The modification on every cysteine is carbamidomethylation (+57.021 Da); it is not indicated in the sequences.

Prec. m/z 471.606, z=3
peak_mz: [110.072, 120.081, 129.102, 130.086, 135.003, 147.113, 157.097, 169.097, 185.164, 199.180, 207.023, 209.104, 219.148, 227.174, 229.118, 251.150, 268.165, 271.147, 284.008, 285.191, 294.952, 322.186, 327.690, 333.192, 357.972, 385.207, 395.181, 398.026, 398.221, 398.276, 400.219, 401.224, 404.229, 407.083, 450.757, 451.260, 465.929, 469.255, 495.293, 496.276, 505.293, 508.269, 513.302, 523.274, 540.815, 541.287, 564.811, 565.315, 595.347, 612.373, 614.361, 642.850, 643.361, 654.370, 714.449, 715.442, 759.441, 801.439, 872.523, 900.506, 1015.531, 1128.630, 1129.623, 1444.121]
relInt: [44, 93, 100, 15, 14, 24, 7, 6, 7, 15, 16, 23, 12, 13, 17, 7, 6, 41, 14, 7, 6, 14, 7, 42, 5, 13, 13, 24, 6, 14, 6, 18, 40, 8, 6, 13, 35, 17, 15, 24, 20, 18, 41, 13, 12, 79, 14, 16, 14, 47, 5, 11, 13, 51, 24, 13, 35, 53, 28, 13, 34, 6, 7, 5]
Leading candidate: KGVIDVFLHAWK 0.99
Modified residues: none
Calculated mass: 1411.7976 Da
Share of listed intensity explained: 84%
Cleavages seen: 10 of 11
From protein: Endoplasmic reticulum mannosyl-oligosaccharide 1,2-alpha-mannosidase (MAN1B1, Q9UKM7)
Location: 251-262
Residues whose order the peaks leave open: G2-V3
Labelled peaks: 147.11: y1, 333.19: y2, 404.23: y3, 541.29: y4, 271.15: y4²⁺, 654.37: y5, 327.69: y5²⁺, 801.44: y6, 401.22: y6²⁺, 900.51: y7, 450.76: y7²⁺, 1015.53: y8, 508.27: y8²⁺, 1128.63: y9, 564.81: y9²⁺, 642.85: y11²⁺, 285.19: b3, 398.28: b4, 513.30: b5, 612.37: b6, 759.44: b7, 872.52: b8, 505.29: b9²⁺, 540.82: b10²⁺, 129.10: y1-H2O, 130.09: y1-NH3, 523.27: y4-H2O, 169.10: b2-NH3, 268.17: b3-NH3, 495.29: b5-H2O, 496.28: b5-NH3, 595.35: b6-NH3, 465.93: precursor-NH3³⁺, 157.10: GV internal, 209.10: HA internal, 229.12: ID internal, 251.15: LH internal, 322.19: LHA internal, 385.21: GVID internal, 395.18: HAW internal, 398.22: FLH internal, 469.26: FLHA internal, 110.07: imm. H, 120.08: imm. F, 565.32: y9²⁺ iso1, 1129.62: y9 iso1

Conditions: The sample is from Homo sapiens. For these spectra the fragmentation method was HCD.